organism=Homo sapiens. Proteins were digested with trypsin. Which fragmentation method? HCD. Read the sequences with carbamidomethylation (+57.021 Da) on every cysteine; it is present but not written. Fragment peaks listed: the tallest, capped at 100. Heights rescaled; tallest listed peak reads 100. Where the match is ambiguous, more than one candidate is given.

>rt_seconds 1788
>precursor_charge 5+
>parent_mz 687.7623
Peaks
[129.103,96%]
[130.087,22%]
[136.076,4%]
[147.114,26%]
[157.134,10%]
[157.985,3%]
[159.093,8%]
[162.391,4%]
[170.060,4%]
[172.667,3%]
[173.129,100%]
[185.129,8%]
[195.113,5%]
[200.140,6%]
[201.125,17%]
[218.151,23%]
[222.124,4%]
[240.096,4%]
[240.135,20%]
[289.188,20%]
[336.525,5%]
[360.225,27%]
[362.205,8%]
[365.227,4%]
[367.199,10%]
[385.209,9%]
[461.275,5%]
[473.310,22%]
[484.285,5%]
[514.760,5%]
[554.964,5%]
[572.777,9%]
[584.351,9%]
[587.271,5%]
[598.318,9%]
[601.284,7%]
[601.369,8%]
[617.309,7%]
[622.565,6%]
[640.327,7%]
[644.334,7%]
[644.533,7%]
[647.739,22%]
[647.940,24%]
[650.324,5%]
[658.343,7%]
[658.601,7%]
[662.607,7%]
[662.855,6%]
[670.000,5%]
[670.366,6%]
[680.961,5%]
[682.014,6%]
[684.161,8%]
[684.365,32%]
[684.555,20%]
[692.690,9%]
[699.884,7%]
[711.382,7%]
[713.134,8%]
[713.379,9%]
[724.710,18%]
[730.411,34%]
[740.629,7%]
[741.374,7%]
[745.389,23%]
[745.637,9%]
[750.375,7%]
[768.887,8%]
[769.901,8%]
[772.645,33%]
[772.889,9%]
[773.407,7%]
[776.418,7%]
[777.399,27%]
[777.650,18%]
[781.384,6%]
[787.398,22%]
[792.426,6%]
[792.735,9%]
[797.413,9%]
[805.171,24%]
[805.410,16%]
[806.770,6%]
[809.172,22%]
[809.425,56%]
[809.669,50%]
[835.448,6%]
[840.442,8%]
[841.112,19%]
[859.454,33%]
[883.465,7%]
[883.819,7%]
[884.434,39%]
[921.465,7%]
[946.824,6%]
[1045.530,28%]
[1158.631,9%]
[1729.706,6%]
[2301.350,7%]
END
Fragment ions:
147.114 → y1
218.151 → y2
289.188 → y3
360.225 → y4
473.310 → y5
601.369 → y6
730.411 → y7
859.454 → y8
1045.530 → y9
1158.631 → y10
776.418 → y13++
840.442 → y14++
201.125 → b2
658.343 → b6
129.103 → y1-H2O
130.087 → y1-NH3
200.140 → y2-H2O
584.351 → y6-NH3
713.379 → y7-NH3
514.760 → y9-NH3++
640.327 → b6-H2O
173.129 → a2
684.161 → p-NH3^5
711.382 → int. PEREAK
159.093 → W immonium
684.365 → p-NH3^5 iso1
Proposed peptide: TVKEEAEKPEREAKEQHQKLWEEQLAAAK selected as M+1, high
Elemental formula: C149H241N43O50; Theoretical neutral mass: 3432.7637 Da; Bonds covered: 14 of 28; From protein: Glucosidase 2 subunit beta (PRKCSH, P14314); Organism: Homo sapiens; Measured neutral mass: 3433.775 Da (M+1 peak); Order not shown by the fragments: T1-V2, K3-A6, E7-E15, H17-K19